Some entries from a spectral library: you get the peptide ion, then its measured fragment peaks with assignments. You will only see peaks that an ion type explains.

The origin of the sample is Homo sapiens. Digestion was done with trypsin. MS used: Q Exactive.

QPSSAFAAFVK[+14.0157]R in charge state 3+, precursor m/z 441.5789
-----
852.5070; 100% (y7)
705.4391; 95% (y6)
1097.6083; 91% (y10)
634.4021; 83% (y5)
923.5438; 77% (y8)
563.3650; 59% (y4)
1010.5764; 52% (y9)
209.0917; 35% (b2-NH3)
600.2766; 27% (b6-H2O)
671.3119; 26% (b7-H2O)
453.2080; 24% (b5-H2O)
175.1185; 21% (y1)
416.2967; 21% (y3)
742.3509; 17% (b8-H2O)
200.1391; 15% (y3-NH3++)
208.1076; 14% (b2-H2O)
191.1177; 10% (AF-CO internal)
219.1124; 9% (AF internal)
317.2286; 9% (y2)
147.0761; 8% (SS-CO internal)
1194.6571; 7% (y11)
157.0604; 6% (SS-H2O internal)
1079.5977; 6% (y10-H2O)
290.1494; 6% (AFA internal)
175.0711; 5% (SS internal)
992.5660; 4% (y9-H2O)
889.4202; 3% (b9-H2O)
688.4121; 3% (y6-NH3)
-----
Certainty: high, 90%

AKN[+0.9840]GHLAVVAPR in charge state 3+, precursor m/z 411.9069
-----
612.3823; 100% (y6)
442.2762; 72% (y4)
541.3464; 64% (y5)
175.1186; 52% (y1)
509.2458; 47% (b5)
725.4681; 37% (y7)
343.2073; 30% (y3)
255.1456; 27% (y2-NH3)
272.1719; 22% (y2)
1034.5750; 12% (y10)
158.0923; 11% (y1-NH3)
-----
Certainty: high, 95%

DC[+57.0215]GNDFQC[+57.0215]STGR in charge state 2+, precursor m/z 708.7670
-----
1141.4661; 100% (y10)
580.2497; 64% (y5)
855.3777; 48% (y7)
276.0634; 34% (b2)
970.4022; 21% (y8)
420.2184; 21% (y4)
232.1401; 17% (y2)
1084.4401; 10% (y9)
1124.4342; 10% (y10-NH3)
175.1187; 9% (y1)
248.0696; 7% (a2)
333.1853; 7% (y3)
159.0764; 6% (TG internal)
-----
Certainty: very high, 99%